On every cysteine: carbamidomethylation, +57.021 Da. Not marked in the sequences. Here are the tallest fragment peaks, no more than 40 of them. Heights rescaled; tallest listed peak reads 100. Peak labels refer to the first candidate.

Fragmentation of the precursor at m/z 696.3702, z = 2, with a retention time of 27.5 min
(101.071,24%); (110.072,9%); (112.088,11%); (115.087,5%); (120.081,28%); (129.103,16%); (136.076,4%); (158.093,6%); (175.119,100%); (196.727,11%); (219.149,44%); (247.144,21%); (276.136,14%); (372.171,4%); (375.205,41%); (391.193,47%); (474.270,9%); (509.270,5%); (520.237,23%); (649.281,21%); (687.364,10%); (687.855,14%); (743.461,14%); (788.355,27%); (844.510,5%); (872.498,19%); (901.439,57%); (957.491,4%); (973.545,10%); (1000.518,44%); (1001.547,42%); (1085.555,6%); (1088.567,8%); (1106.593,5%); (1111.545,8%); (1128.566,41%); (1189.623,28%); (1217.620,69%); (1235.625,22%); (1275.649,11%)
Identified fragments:
| m/z | ion |
|---|---|
| 175.12 | y1 |
| 391.19 | y3 |
| 520.24 | y4 |
| 649.28 | y5 |
| 509.27 | y8^2+ |
| 247.14 | b2 |
| 375.21 | b3 |
| 474.27 | b4 |
| 743.46 | b6 |
| 872.50 | b7 |
| 1001.55 | b8 |
| 1088.57 | b9 |
| 1217.62 | b10 |
| 158.09 | y1-NH3 |
| 788.36 | y6-NH3 |
| 901.44 | y7-NH3 |
| 1000.52 | y8-NH3 |
| 1128.57 | y9-NH3 |
| 1275.65 | y10-NH3 |
| 219.15 | a2 |
| 844.51 | a7 |
| 973.55 | a8 |
| 1189.62 | a10 |
| 687.36 | parent-H2O^2+ |
| 687.86 | parent-NH3^2+ |
| 276.14 | internal-FQ |
| 101.07 | imm(Q) |
| 112.09 | imm(R-NH3) |
| 120.08 | imm(F) |
Peptide matches:
1. VFQVLREESER (confidence 99%)
PTMs: none
Molecular formula: C60H98N18O20
Precursor mass error: +3.9 ppm
Intensity explained: 89%
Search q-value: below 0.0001
From protein: Serine/threonine-protein phosphatase (SMACR_02648, A0A8S9A841)
Position in protein: 462-472
Species: Sordaria macrospora
Measured neutral mass: 1390.726 Da

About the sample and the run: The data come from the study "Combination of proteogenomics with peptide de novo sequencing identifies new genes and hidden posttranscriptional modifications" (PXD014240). Taxon: Sordaria macrospora. The sample: strain: R19027 (wild type); genotype: wild type; genome: PRJNA391581; material: mycelium; time: 7 days; medium: BMM liquid medium; method: trypsin digestion, pH 8. Digestion: trypsin.